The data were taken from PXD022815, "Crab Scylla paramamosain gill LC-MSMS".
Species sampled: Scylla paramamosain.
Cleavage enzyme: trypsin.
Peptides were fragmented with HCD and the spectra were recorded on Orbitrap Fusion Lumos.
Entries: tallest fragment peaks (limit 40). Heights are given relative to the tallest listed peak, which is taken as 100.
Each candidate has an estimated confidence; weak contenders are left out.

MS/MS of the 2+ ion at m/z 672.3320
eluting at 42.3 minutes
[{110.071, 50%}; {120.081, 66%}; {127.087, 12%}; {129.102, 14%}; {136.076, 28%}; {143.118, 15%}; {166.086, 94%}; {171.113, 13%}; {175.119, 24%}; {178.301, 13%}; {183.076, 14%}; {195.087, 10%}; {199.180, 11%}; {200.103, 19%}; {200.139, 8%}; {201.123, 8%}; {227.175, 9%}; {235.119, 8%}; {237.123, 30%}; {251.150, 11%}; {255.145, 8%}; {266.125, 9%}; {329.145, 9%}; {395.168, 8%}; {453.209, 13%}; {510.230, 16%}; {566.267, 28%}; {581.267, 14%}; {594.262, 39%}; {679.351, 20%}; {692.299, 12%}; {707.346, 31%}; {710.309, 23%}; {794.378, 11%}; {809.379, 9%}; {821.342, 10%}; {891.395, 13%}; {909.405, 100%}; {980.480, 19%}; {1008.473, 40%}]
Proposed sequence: AQEAGHLSDVVAF
Probability correct: 99%
PTMs: none
Elemental formula: C59H90N16O20
Share of listed intensity explained: 75%
Protein: Trifunctional enzyme subunit beta, mitochondrial (O3P69_006946, A0AAW0U3G7)
Location: 255-267
Organism: Scylla paramamosain
Observed mass: 1342.649 Da
Termini: one end was not made by the enzyme
Residues the ladder does not order: A1-Q2, A4-H6
Annotated peaks:
ion	m/z
b9	909.405
y1	166.086
imm F	120.081
imm H	110.071
b10	1008.473
b6	594.262
b7	707.346
y2	237.123
a6	566.267
a7	679.351
b2	200.103
a10	980.480
VA-CO internal	143.118
b2-NH3	183.076
b9-H2O	891.395
HLSD internal	453.209
VA internal	171.113
HL internal	251.150
b8	794.378
GH internal	195.087
AGH internal	266.125
b3	329.145
EAGH internal	395.168
LS internal	201.123